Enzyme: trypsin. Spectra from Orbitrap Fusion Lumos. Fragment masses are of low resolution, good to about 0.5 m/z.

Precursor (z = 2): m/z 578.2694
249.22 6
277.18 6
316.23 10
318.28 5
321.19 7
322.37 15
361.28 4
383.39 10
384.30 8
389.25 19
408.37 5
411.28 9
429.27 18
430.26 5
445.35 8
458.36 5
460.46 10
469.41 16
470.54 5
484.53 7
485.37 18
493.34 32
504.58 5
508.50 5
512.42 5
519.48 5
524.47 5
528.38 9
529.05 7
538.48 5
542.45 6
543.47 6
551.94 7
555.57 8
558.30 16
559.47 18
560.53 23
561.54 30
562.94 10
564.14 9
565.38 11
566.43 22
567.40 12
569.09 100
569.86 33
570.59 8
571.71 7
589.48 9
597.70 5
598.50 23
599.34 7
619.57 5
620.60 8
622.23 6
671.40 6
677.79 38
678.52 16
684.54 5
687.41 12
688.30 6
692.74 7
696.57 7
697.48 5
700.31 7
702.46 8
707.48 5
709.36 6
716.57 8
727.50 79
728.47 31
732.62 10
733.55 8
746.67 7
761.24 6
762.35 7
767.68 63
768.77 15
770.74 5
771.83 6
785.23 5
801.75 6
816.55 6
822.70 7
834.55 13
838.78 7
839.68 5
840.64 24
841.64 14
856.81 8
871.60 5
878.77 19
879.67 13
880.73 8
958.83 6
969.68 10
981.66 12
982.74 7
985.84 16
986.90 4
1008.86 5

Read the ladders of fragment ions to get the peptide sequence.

Precursor m/z = 578.2694, charge = 2+, neutral mass = 1154.524 Da.

y series, read from the C-terminus, starting from water plus a proton (19.018):
y2 322.37: +303.35 = a gap consistent with F + R, or M(+15.99) + R
y3 469.41: +147.04 = F
y4 598.50: +129.09 = E
y5 727.50: +129.00 = E
y6 840.64: +113.14 = L/I
y7 969.68: +129.04 = E
From the final y ion to the whole peptide (MH+): 185.85 = a gap consistent with W, or A + D, or E + G, or S + V

b-ion series, N-terminus onward, starting at 1.007 (a proton):
b ion 316.23: +315.22 = a gap consistent with E + W
b ion 429.27: +113.04 = L/I
b ion 558.30: +129.03 = E
b ion 687.41: +129.11 = E
b ion 834.55: +147.14 = F
b ion 981.66: +147.11 = F
From the last b ion up to MH+ less water: 155.86 = R

Partial sequence: [185.85]ELEEFFR. L = Leu or Ile.

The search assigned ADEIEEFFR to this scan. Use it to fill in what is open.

The gap of 185.85 is AD, calculated 186.064.
Total: 1154.524 Da calculated, 1154.524 Da from the precursor.

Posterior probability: 99%
Peak assignments: 322.37 = y2, 469.41 = y3, 598.50 = y4, 727.50 = y5, 840.64 = y6, 969.68 = y7, 485.37 = y7^2, 316.23 = b3, 429.27 = b4, 558.30 = b5, 687.41 = b6, 834.55 = b7, 981.66 = b8, 411.28 = b4-H2O, 816.55 = b7-H2O, 569.09 = parent-H2O^2, 430.26 = b4 iso1, 470.54 = y3 iso1, 599.34 = y4 iso1, 688.30 = b6 iso1, 728.47 = y5 iso1, 841.64 = y6 iso1, 982.74 = b8 iso1